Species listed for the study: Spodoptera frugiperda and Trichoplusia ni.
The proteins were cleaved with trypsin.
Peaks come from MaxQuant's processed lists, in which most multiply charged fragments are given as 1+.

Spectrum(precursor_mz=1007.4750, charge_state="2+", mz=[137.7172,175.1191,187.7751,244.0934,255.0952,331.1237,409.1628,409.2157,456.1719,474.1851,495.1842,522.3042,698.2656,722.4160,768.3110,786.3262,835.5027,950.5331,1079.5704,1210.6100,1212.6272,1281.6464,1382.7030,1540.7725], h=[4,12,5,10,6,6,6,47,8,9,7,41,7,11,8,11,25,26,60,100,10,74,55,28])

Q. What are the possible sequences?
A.
1) [Acetyl]-TENSGTTAMEDLTVLSFR - 0.99

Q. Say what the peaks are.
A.
m/z 1210.6100: y10
m/z 1281.6464: y11
m/z 1079.5704: y9
m/z 1382.7030: y12
m/z 409.2157: y3
m/z 522.3042: y4
m/z 1540.7725: y14
m/z 950.5331: y8
m/z 835.5027: y7
m/z 175.1191: y1
m/z 722.4160: y6
m/z 786.3262: b8-H2O
m/z 244.0934: EN internal
m/z 474.1851: b4
m/z 456.1719: b4-H2O
m/z 255.0952: b2-H2O
m/z 331.1237: ENS internal

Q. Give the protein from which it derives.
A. Uncharacterized protein LOC113492256 (LOC113492256, A0A7E5VB19, Trichoplusia ni), residues 2 to 19.

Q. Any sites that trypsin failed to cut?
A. No, none.

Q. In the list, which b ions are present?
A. b4.

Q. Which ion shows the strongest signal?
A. You are looking at y10 at m/z 1210.6100, which corresponds to the last 10 residues (MEDLTVLSFR), charge 1+.